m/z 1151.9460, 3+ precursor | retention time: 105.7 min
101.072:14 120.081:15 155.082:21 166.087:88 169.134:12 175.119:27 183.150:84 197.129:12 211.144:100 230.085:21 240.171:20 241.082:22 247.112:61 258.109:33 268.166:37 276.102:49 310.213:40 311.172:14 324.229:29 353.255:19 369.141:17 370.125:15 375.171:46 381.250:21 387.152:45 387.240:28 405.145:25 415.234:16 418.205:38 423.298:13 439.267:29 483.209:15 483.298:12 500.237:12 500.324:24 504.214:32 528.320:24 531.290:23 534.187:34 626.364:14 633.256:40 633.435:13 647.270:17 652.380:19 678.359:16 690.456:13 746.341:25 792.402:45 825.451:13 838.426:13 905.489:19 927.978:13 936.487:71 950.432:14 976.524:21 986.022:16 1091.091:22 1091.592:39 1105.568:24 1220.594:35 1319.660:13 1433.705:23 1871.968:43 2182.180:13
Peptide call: VM[Oxidation]QEEIFGPILPIVPVK[GG]NVDEAINFINER (confidence 0.99)
Modifications: oxidation on M2 and a diglycine remnant of ubiquitin on K17
Share of listed intensity explained: 62%
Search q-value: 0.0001
From protein: Aldehyde dehydrogenase family 3 member A2 (ALDH3A2, P51648)
Position in protein: 327-355
Precursor neutral mass: 3452.816 Da
Residues the ladder does not order: V1-M2, F7-G8, P9-L11, P12-I13, P15-V16, N27-E28
Matched peaks: 101.07 (imm(Q)) | 120.08 (imm(F)) | 175.12 (y1) | 247.11 (b2) | 268.17 (internal GPI) | 310.21 (internal PIV) | 311.17 (b3-CH4SO) | 324.23 (internal PIL) | 369.14 (internal QEE-H2O) | 375.17 (b3) | 381.25 (internal GPIL) | 387.15 (internal QEE) | 405.15 (internal M[Oxidation]QE) | 415.23 (internal IFGP) | 418.21 (y3) | 423.30 (internal LPIV) | 439.27 (internal PVK[GG]) | 500.24 (internal QEEI) | 504.21 (b4) | 531.29 (y4) | 534.19 (internal M[Oxidation]QEE) | 633.26 (b5) | 633.44 (internal PILPIV) | 652.38 (internal PVK[GG]NV) | 678.36 (y5) | 746.34 (b6) | 792.40 (y6) | 838.43 (y13 2+) | 905.49 (y7) | 927.98 (y15-NH3 2+) | 936.49 (y15 2+) | 950.43 (b8) | 976.52 (y8) | 986.02 (y16 2+) | 1091.09 (y18 2+) | 1091.59 (y18 2+ M+1) | 1105.57 (y9) | 1220.59 (y10) | 1319.66 (y11) | 1433.71 (y12) | 1871.97 (y15)

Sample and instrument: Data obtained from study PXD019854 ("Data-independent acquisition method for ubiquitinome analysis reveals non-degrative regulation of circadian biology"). The analysed material came from Homo sapiens. Recorded for this sample: strain: U2OS; material: cells; treatment: MG132 (proteasome inhibitor); dose: 10 µM; time: 4 h; medium: DMEM with 10% fetal bovine serum; extract: diGly (K-ε-GG) antibody enrichment; fraction: pool P1. Proteins were subjected to digestion with trypsin. Fragmentation was carried out by HCD, with Q Exactive as the instrument.